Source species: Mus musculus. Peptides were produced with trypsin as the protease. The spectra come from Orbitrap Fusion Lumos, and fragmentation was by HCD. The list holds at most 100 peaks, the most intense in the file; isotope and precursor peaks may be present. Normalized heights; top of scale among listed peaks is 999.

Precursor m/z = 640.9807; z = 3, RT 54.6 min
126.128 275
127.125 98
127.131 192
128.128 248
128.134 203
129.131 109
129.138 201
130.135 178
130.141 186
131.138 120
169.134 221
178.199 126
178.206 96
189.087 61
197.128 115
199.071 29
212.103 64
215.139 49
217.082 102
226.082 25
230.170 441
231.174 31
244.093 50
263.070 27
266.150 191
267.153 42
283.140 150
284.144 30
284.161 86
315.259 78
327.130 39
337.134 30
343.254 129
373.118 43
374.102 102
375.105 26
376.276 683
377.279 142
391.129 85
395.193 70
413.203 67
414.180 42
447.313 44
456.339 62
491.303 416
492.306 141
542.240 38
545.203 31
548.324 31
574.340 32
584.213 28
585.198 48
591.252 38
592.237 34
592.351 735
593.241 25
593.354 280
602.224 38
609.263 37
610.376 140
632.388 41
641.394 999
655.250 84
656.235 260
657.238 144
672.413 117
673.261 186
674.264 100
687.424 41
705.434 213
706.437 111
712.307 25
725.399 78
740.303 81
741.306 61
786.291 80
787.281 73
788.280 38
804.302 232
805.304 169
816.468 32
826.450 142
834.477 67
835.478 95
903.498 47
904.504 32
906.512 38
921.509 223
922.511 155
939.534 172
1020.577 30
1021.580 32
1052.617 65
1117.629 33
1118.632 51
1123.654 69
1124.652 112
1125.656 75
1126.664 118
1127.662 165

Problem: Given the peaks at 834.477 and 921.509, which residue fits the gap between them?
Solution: The residue matching the gap of 87.032 is serine (S), residue mass 87.032.

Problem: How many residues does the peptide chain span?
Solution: The peptide has 15 residues.

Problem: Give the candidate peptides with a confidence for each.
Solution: QDM(+15.99)PNAMPVSELTDK(+229.16) 0.99

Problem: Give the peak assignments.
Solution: reporter = 126.128, reporter = 127.125, reporter = 127.131, reporter = 128.128, reporter = 128.134, reporter = 129.131, reporter = 129.138, reporter = 130.135, reporter = 130.141, reporter = 131.138, int. PV-CO = 169.134, int. SE-CO = 189.087, int. PV = 197.128, int. SE-H2O = 199.071, int. PN = 212.103, int. LT = 215.139, int. SE = 217.082, b2-H2O+ = 226.082, tag ion = 230.170, tag ion M+1 = 231.174, b2+ = 244.093, int. DM(+15.99) = 263.070, int. PVS-H2O = 266.150, int. PVS-H2O M+1 = 267.153, int. PNA = 283.140, int. PNA M+1 = 284.144, int. PVS = 284.161, b3-CH4SO+ = 327.130, b3-H2O+ = 373.118, b3-NH3+ = 374.102, b3-NH3+ M+1 = 375.105, y1+ = 376.276, y1+ M+1 = 377.279, b3+ = 391.129, int. PVSE = 413.203, int. PNAM = 414.180, y2+ = 491.303, y2+ M+1 = 492.306, y3-H2O+ = 574.340, b5-H2O+ = 584.213, b5-NH3+ = 585.198, y3+ = 592.351, y3+ M+1 = 593.354, b5+ = 602.224, b6-CH4SO+ = 609.263, b6-H2O+ = 655.250, b6-NH3+ = 656.235, b6-NH3+ M+1 = 657.238, b6+ = 673.261, b6+ M+1 = 674.264, y4-H2O+ = 687.424, y4+ = 705.434, y4+ M+1 = 706.437, b7-CH4SO+ = 740.303, b7-CH4SO+ M+1 = 741.306, b7-H2O+ = 786.291, b7-NH3+ = 787.281, b7-NH3+ M+1 = 788.280, b7+ = 804.302, b7+ M+1 = 805.304, y5-H2O+ = 816.468, y5+ = 834.477, y6-H2O+ = 903.498, y6-H2O+ M+1 = 904.504, y6+ = 921.509, y6+ M+1 = 922.511, y7+ = 1020.577, y7+ M+1 = 1021.580, y8+ = 1117.629